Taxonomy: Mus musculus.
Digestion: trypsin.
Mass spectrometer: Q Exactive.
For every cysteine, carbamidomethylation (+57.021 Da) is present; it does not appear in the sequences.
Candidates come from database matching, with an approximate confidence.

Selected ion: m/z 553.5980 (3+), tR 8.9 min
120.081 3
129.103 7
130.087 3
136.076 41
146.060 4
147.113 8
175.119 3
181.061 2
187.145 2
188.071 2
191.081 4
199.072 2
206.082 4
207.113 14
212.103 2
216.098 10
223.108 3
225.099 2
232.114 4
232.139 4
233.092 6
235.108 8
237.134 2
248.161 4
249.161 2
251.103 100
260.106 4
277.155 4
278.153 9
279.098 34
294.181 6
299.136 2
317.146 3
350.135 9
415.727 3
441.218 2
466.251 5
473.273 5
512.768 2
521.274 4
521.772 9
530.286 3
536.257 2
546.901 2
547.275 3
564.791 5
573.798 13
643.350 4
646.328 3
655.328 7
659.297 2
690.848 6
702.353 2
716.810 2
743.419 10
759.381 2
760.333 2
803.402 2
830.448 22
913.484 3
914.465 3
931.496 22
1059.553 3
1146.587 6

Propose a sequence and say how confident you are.
DYAYSQTSGGRPGATK (very strong)

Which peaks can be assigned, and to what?
y1-H2O 129.103 | y1-NH3 130.087 | imm(Y) 136.076 | y1 147.113 | int. YA-CO 207.113 | int. SQ 216.098 | int. YA 235.108 | y2 248.161 | a2 251.103 | b2 279.098 | int. SQT-H2O 299.136 | int. SQT 317.146 | b3 350.135 | y9(2+) 415.727 | y10(2+) 466.251 | y5 473.273 | y11-H2O(2+) 521.274 | y11-NH3(2+) 521.772 | y11(2+) 530.286 | y12-H2O(2+) 564.791 | y12(2+) 573.798 | y13-H2O(2+) 646.328 | y13(2+) 655.328 | y14(2+) 690.848 | y8 743.419 | y9 830.448 | y10-H2O 913.484 | y10-NH3 914.465 | y10 931.496 | y11 1059.553 | y12 1146.587

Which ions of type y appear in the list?
y1, y2, y5, y8, y9, y10, y11, y12, y13 and y14.